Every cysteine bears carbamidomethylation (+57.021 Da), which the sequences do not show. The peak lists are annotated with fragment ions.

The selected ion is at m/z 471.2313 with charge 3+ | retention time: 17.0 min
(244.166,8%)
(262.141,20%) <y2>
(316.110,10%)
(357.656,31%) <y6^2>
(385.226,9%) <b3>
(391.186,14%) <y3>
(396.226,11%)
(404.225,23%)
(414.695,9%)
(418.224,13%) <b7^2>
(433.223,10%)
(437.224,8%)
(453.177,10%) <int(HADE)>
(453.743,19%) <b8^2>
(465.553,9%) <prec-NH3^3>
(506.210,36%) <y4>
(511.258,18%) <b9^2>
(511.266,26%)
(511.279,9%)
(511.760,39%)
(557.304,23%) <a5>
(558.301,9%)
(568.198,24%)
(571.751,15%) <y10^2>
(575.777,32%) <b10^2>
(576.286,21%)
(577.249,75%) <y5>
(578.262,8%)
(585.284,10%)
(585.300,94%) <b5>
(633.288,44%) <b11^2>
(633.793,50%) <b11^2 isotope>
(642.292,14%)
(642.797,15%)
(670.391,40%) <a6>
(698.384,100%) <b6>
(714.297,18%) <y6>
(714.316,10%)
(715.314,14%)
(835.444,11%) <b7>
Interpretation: IRDAELHADEDK - 0.99
Mods: none; Theoretical neutral mass: 1410.6739 Da; Backbone bonds with an ion: 9 of 11; Protein match: Chaperone protein DnaK (dnaK, A0ABY6HR90)

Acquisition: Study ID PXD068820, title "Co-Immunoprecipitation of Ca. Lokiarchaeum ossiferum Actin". The biological source of the sample is Candidatus Lokiarchaeum ossiferum. Sample details: material: formaldehyde-crosslinked cell lysate; treatment: anti-Lokiactin antibody pull-down; extract: immunoprecipitation, on-bead digest. Enzyme: trypsin. Mass spectrometer: timsTOF HT.